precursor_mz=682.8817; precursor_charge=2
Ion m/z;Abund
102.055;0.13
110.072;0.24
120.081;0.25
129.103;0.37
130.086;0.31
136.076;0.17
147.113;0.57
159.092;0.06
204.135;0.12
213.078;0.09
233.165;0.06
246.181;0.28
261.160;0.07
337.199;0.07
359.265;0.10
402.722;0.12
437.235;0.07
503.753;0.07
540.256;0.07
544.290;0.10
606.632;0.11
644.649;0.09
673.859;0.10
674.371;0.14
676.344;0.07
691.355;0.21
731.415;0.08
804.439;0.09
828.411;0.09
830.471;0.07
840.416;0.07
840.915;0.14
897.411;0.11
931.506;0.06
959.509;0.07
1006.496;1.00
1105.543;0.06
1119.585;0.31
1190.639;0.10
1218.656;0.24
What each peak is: y1 147.113; y2 246.181; y3 359.265; b6 544.290; b7 691.355; b8 804.439; b8²⁺ 402.722; b10 1006.496; b10²⁺ 503.753; b11 1119.585; b12 1218.656; y1-H2O 129.103; y1-NH3 130.086; y12-H2O 1190.639; b9-H2O²⁺ 437.235; prec-NH3²⁺ 674.371; int(FI-CO) 233.165; int(FI) 261.160; immonium F 120.081
Sequence: RSGSGVFISDIVK
Confidence: 99%
Modified residues: none
Elemental formula: C60H101N17O19
Theoretical neutral mass: 1363.7460 Da
Error: +2.1 ppm
Bonds covered: 6 of 12
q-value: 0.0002
Organism: Mus musculus
Precursor neutral mass: 1363.749 Da
Residues whose order the peaks leave open: R1-V6, S9-D10

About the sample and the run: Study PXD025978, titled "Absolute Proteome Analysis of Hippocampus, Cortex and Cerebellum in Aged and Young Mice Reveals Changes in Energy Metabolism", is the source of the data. Organism: Mus musculus. Proteolytic enzyme: trypsin. The mass spectrometer used was Q Exactive HF, with HCD as the fragmentation method.